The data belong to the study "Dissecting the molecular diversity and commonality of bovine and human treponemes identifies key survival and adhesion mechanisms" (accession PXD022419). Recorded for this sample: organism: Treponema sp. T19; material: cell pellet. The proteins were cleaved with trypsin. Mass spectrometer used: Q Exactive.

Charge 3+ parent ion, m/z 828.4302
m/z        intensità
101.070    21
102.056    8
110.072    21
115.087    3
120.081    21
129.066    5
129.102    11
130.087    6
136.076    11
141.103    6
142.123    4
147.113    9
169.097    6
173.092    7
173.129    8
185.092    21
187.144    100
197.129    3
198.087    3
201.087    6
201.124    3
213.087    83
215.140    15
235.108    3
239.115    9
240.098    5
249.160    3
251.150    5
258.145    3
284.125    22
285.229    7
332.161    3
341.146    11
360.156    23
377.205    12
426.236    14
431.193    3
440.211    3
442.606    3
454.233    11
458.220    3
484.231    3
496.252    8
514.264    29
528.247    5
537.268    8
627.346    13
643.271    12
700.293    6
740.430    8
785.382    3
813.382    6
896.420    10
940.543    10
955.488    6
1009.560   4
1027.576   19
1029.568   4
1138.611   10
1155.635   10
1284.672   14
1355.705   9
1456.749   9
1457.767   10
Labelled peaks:
ion	m/z
y1	147.113
y3	377.205
y4	514.264
y5	627.346
y6	740.430
y8	940.543
y9	1027.576
y10	1155.635
y11	1284.672
y12	1355.705
y13	1456.749
y18++	955.488
b2	215.140
y1-H2O	129.102
y1-NH3	130.087
y2-H2O	258.145
y4-H2O	496.252
y9-H2O	1009.560
y10-NH3	1138.611
b2-H2O	197.129
b9-H2O	896.420
a2	187.144
int. PA-CO	141.103
int. PA	169.097
int. TA	173.092
int. SI-CO	173.129
int. PD-CO	185.092
int. AE	201.087
int. SI	201.124
int. PD	213.087
int. HT	239.115
int. LH	251.150
int. PAD	284.125
int. PADG	341.146
int. PDF	360.156
int. DFPA	431.193
int. EQSI	458.220
int. PDFPA	528.247
int. PDFPAD	643.271
imm(Q)	101.070
imm(E)	102.056
imm(H)	110.072
imm(F)	120.081
Ranked matches:
* TLPDFPADGLTAEQSISLLHTEK, 0.99
PTMs: none
Theoretical neutral mass: 2482.2591 Da
Mass error: +3.9 ppm
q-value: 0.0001
From protein: Cysteine--tRNA ligase (cysS, A0AA87TGE6)
Location: 346-368
Precursor neutral mass: 2482.269 Da
Residues the ladder does not order: T1-L2, P3-F5, P6-L10, I16-S17, T21-E22